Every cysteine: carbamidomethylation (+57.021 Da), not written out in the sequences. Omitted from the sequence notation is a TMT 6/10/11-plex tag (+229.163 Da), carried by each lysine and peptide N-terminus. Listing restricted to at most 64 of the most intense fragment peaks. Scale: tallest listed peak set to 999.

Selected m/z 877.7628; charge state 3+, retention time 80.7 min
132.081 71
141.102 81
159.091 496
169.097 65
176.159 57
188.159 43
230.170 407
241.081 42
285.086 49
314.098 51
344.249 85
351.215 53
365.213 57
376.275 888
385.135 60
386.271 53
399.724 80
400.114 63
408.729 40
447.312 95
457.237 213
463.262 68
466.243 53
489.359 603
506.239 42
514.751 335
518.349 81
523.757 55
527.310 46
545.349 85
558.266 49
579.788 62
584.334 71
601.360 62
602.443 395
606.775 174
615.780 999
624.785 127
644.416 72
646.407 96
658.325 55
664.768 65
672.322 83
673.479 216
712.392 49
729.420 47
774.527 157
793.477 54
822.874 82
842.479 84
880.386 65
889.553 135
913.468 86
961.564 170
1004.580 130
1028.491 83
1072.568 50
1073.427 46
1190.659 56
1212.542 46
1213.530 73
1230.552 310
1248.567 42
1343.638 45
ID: RGTGQS(ph)DDSDIWDDTALIK - 98%
Elemental formula: C103[13C]8H178N27[15N]2O42P | Monoisotopic mass: 2630.2631 Da | Mass error: +1.3 ppm | Protein's organism: Homo sapiens | Order not shown by the fragments: G2-G4, S6-D10
Annotation:
132.081 71 none
141.102 81 none
159.091 496 imm. W
169.097 65 none
176.159 57 none
188.159 43 none
230.170 407 intact tag
241.081 42 none
285.086 49 none
314.098 51 none
344.249 85 none
351.215 53 none
365.213 57 b5²⁺
376.275 888 y1
385.135 60 none
386.271 53 b1
399.724 80 b6-H3PO4²⁺
400.114 63 none
408.729 40 none
447.312 95 none
457.237 213 b7-H3PO4²⁺
463.262 68 none
466.243 53 none
489.359 603 y2
506.239 42 none
514.751 335 b8-H3PO4²⁺
518.349 81 none
523.757 55 none
527.310 46 b3-NH3
545.349 85 none
558.266 49 b9-H3PO4²⁺
579.788 62 none
584.334 71 b4-NH3
601.360 62 b4
602.443 395 y3
606.775 174 none
615.780 999 b10-H3PO4²⁺
624.785 127 none
644.416 72 none
646.407 96 none
658.325 55 none
664.768 65 b10²⁺
672.322 83 b11-H3PO4²⁺
673.479 216 y4
712.392 49 b5-NH3
729.420 47 b5
774.527 157 y5
793.477 54 none
822.874 82 b13-H3PO4²⁺
842.479 84 none
880.386 65 b14-H3PO4²⁺
889.553 135 y6
913.468 86 b7-H3PO4
961.564 170 none
1004.580 130 y7
1028.491 83 b8-H3PO4
1072.568 50 none
1073.427 46 none
1190.659 56 y8
1212.542 46 none
1213.530 73 none
1230.552 310 b10-H3PO4
1248.567 42 none
1343.638 45 b11-H3PO4

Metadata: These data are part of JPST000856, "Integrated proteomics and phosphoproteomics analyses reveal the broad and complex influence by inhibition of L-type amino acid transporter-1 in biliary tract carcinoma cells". The sample under study is from Homo sapiens. Proteolysis was carried out with trypsin. Acquired on Q Exactive.